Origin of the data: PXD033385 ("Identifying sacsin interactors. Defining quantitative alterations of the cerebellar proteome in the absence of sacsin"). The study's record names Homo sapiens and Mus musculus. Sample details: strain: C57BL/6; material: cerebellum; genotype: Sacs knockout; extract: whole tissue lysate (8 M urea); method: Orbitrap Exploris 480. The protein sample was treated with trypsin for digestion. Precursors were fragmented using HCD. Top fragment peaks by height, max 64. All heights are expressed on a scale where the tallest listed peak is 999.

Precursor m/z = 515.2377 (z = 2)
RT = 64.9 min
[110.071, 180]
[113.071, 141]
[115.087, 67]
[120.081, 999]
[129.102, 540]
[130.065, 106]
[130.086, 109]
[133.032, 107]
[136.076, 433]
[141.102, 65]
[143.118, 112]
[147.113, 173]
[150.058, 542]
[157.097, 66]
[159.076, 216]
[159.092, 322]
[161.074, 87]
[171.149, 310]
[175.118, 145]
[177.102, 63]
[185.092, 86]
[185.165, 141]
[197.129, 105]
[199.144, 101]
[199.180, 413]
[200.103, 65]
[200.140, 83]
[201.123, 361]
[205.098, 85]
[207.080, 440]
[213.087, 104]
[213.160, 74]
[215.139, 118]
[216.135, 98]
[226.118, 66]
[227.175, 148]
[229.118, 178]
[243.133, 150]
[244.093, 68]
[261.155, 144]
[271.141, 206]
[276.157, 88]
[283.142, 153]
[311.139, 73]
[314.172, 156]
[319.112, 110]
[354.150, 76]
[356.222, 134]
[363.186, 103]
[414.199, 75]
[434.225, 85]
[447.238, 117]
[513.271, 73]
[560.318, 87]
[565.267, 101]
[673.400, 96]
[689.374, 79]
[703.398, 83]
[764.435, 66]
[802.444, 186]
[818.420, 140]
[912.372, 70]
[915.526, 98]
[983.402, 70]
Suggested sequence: VGNIEYFGM [99%]
Modifications: none
From protein: Sodium/potassium-transporting ATPase subunit beta-1 (Atp1b1, P14094)
Organism: Mus musculus
Termini: one end was not made by the enzyme
Order not shown by the fragments: V1-G2, I4-E5
Assignments: 120.081 = imm. F, 129.102 = a2, 136.076 = imm. Y, 150.058 = y1, 157.097 = b2, 207.080 = y2, 271.141 = b3, 354.150 = y3, 414.199 = internal-GNIE, 513.271 = b5